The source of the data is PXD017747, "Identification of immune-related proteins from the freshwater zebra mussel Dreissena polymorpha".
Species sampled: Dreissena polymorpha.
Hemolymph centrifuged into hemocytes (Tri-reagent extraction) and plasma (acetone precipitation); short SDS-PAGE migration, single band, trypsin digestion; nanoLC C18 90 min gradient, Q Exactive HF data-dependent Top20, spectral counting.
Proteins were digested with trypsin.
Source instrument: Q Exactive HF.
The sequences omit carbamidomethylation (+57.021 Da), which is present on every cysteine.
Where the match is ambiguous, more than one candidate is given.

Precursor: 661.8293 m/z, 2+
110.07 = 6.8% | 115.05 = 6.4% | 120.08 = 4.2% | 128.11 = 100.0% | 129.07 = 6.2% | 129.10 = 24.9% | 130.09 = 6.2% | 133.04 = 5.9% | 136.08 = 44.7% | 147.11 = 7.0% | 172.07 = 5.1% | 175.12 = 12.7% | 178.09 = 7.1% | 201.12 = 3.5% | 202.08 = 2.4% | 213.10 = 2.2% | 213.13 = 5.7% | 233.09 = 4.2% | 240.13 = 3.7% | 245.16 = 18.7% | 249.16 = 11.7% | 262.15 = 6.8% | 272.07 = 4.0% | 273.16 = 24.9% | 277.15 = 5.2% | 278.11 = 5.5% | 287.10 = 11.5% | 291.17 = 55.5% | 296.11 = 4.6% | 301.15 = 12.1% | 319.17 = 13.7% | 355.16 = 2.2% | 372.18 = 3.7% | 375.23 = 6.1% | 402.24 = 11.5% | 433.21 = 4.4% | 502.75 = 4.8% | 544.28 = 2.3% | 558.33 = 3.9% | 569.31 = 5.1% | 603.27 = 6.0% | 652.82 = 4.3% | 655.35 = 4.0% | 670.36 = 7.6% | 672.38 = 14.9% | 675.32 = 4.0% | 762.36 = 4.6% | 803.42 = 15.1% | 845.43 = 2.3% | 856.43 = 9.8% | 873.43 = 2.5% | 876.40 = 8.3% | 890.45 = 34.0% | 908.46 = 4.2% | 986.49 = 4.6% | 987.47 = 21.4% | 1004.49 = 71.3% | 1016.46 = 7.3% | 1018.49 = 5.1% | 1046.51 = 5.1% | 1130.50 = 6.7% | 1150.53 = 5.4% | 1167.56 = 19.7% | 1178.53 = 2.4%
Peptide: [Acetyl]-LYNSMNRPGTK
Confidence: 0.60
Not ruled out: none of these (0.40)
Observed mass: 1321.644 Da
Peak annotations: a1+ at 128.11; y9+ at 1004.49; a2+ at 291.17; Imm-Y at 136.08; y8+ at 890.45; y1-H2O+ at 129.10; y9-NH3+ at 987.47; y10+ at 1167.56; y7+ at 803.42; y6+ at 672.38; b2+ at 319.17; b2-H2O+ at 301.15; y4+ at 402.24; y1+ at 147.11; y1-NH3+ at 130.09; int(YN) at 278.11; y10-NH3+ at 1150.53; b8+ at 1018.49; y9++ at 502.75; y9-H2O+ at 986.49; b3+ at 433.21; parent-H2O++ at 652.82; y6-NH3+ at 655.35; y5+ at 558.33; y8-NH3+ at 873.43; int(NS) at 202.08